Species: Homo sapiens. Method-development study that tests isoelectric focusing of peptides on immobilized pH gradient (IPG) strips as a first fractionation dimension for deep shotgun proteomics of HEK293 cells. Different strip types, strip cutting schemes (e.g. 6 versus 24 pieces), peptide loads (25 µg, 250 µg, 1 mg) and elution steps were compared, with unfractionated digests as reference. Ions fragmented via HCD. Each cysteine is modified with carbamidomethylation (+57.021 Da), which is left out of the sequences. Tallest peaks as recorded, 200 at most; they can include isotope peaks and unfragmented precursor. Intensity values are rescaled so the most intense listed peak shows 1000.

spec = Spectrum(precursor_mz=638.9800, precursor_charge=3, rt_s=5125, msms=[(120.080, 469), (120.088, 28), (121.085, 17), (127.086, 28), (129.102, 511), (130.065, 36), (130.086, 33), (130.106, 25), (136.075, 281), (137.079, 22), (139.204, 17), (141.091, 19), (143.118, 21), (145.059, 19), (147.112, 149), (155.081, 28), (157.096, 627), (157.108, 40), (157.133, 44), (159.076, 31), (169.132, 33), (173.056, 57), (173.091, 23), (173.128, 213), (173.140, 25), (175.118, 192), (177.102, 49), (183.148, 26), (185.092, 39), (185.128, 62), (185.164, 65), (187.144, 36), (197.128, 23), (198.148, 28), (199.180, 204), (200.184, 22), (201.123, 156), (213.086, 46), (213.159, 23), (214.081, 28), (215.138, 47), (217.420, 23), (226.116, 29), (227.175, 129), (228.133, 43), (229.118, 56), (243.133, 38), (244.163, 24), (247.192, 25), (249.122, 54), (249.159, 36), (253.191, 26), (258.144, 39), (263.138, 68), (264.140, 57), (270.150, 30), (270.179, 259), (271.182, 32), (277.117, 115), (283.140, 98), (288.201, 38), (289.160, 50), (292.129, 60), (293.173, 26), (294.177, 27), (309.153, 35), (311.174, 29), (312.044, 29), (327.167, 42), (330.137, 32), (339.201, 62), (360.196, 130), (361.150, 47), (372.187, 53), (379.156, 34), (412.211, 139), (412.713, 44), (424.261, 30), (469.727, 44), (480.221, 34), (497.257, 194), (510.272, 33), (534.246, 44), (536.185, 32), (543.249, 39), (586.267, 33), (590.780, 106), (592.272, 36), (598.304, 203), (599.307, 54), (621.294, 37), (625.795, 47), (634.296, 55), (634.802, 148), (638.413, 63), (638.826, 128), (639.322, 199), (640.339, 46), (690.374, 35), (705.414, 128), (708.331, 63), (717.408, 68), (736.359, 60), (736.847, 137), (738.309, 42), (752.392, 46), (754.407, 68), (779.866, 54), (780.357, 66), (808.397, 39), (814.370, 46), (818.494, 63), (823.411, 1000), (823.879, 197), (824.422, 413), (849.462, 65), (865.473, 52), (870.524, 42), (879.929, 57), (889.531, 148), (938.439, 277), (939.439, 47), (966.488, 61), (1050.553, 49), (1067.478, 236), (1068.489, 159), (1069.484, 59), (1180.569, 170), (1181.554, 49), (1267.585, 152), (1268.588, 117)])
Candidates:
1. (carb)-LLSSGFSLEDPQTHANR | very strong
Mods: carbamylation on the N-terminus; Formula: C81H127N25O29; Monoisotopic mass: 1913.9232 Da; Protein: Heat shock protein HSP 90-alpha (HSP90AA1, P07900); Organism: Homo sapiens
Ion assignments:
- 120.080: immonium F
- 121.085: immonium F M+1
- 129.102: a1
- 130.106: a1 M+1
- 145.059: internal SG
- 157.096: b1
- 157.108: y1-H2O
- 173.128: internal LS-CO
- 175.118: y1
- 185.092: internal DP-CO
- 201.123: internal LS
- 213.086: internal DP
- 215.138: internal LE-CO
- 226.116: internal PQ
- 243.133: internal LE
- 270.179: b2
- 271.182: b2 M+1
- 289.160: y2
- 292.129: internal SGF
- 309.153: internal PQT-H2O
- 327.167: internal PQT
- 339.201: b3-H2O
- 360.196: y3
- 412.211: y7++
- 412.713: y7++ M+1
- 469.727: y8++
- 480.221: y4-NH3
- 497.257: y4
- 534.246: y9++
- 590.780: y10++
- 598.304: y5
- 599.307: y5 M+1
- 625.795: y11-NH3++
- 634.296: y11++
- 736.359: y13++
- 779.866: y14++
- 814.370: y15-H2O++
- 823.411: y7
- 824.422: y7 M+1
- 879.929: y16++
- 938.439: y8
- 939.439: y8 M+1
- 1067.478: y9
- 1068.489: y9 M+1
- 1069.484: y9 M+2
- 1180.569: y10
- 1267.585: y11
- 1268.588: y11 M+1